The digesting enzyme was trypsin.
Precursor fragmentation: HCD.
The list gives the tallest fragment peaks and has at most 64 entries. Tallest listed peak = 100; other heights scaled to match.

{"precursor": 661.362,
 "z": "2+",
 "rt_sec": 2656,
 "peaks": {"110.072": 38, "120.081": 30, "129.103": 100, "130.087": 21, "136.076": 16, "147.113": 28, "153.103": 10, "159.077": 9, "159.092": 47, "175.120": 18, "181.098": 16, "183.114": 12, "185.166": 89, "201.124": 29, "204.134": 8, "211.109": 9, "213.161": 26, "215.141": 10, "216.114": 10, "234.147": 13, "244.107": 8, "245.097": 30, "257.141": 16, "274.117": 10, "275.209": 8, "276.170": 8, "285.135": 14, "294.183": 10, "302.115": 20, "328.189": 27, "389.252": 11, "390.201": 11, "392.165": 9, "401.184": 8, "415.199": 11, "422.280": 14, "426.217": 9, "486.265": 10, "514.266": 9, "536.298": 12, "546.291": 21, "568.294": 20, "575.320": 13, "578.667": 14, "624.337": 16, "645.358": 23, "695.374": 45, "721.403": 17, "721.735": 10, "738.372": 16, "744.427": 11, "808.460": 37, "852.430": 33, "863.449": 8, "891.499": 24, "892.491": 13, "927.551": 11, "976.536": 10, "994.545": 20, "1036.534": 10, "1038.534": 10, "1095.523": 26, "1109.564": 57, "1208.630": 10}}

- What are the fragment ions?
  y1 +K = 147.113 | y2 +K = 275.209 | y3 +F = 422.280 | y5 +SD = 624.337 | y6 +A = 695.374 | y7 +L = 808.460 | y8 +W = 994.545 | y9 +D = 1109.564 | y10 +V = 1208.630 | b2 +IV = 213.161 | b3 +D = 328.189 | b4 +W = 514.266 | y1-H2O = 129.103 | y1-NH3 = 130.087 | y8-H2O = 976.536 | a2 = 185.166 | internal VDW = 401.184 | internal DWL = 415.199 | imm. F = 120.081 | imm. W = 159.092

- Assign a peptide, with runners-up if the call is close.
  IVDWLASDFKK
Est. probability: 99%
Probable second peptide in the scan: DAPM[Oxidation]FVVGVNEK/2 at m/z 661.33, with y3 = 390.201 | y5 = 546.291 | y6 = 645.358 | y7 = 744.427 | y8 = 891.499 | y9 = 1038.534